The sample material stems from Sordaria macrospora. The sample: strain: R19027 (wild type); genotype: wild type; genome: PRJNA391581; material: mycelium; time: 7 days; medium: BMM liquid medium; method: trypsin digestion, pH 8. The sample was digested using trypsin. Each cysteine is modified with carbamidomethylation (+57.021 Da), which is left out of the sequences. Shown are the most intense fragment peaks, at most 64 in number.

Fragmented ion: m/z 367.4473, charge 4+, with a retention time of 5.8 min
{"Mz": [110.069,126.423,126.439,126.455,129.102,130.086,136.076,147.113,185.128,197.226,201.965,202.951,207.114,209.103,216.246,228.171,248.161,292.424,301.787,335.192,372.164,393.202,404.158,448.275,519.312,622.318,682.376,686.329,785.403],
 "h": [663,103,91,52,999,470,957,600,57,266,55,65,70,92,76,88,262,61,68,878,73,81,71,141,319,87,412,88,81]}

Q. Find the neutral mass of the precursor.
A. By the relation M = (m/z − 1.00728) × 4, M is 1465.760 Da.

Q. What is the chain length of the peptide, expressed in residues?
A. It contains 13 residues.

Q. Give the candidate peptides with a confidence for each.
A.
  VKM(ox)TTAHYAISTK (prob. 0.99)

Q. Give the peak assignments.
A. 147.11 [y1] | 248.16 [y2] | 335.19 [y3] | 448.28 [y4] | 519.31 [y5] | 682.38 [y6] | 228.17 [b2] | 785.40 [b7] | 393.20 [b7(2+)] | 129.10 [y1-H2O] | 130.09 [y1-NH3] | 185.13 [AI internal] | 209.10 [AH internal] | 372.16 [AHY internal] | 110.07 [imm H] | 136.08 [imm Y]

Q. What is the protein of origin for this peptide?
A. General stress protein FMN-binding split barrel domain-containing protein (SMACR_00802, A0A8S8ZZU6), residues 211 to 223.

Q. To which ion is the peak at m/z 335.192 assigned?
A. The signal at m/z 335.192 is annotated y3: the last 3 residues (STK), charge 1+.

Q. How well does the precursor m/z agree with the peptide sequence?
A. +0.1 ppm, based on a calculated m/z of 367.4473.

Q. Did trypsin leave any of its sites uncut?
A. missed=1; after K2.